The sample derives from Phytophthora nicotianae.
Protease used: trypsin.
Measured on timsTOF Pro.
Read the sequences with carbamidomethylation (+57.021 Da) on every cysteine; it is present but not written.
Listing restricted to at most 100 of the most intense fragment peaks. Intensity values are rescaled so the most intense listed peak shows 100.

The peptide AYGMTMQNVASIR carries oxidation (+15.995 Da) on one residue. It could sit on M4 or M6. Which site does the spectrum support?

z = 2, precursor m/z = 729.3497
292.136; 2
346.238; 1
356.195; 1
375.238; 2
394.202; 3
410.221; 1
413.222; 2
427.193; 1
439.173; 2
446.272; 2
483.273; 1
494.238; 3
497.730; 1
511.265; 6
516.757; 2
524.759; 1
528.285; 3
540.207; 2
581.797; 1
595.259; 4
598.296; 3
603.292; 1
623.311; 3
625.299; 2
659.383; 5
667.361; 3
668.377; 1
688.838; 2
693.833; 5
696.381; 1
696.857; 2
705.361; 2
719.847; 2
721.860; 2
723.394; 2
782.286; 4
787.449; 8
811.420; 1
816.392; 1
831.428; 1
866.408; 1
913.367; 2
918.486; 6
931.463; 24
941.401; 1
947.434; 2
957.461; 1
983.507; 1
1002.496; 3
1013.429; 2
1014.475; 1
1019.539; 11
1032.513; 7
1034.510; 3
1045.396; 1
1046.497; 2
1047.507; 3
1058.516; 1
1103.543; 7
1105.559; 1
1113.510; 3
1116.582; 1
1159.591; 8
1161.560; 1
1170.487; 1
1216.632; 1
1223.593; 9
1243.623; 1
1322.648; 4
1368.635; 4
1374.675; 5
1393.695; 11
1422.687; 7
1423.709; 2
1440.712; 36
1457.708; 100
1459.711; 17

What is seen for b4 at 439.173, y8 at 918.486 and y9 at 1019.539 fits M4 and does not fit M6. Site: M4. Peptide: AYGM(+15.99)TMQNVASIR.

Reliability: 0.99
Peak labels: y9 = 1019.539, y11 = 1223.593, y7 = 787.449, y11-CH4SO = 1159.591, y8 = 918.486, y6 = 659.383, y12++ = 693.833, b7-NH3 = 782.286, y12-H2O = 1368.635, y9-NH3 = 1002.496, b4 = 439.173, y4 = 446.272, b5 = 540.207, b3 = 292.136, b8 = 913.367, y3 = 375.238, y11-H2O++ = 603.292, b11 = 1170.487
Another precursor seems to contribute: QNIATPEEAVCVK, 2+, precursor 729.87. Ions: b3 = 356.195, y6 = 705.361, y8 = 931.463, y9 = 1032.513, y10 = 1103.543, y11 = 1216.632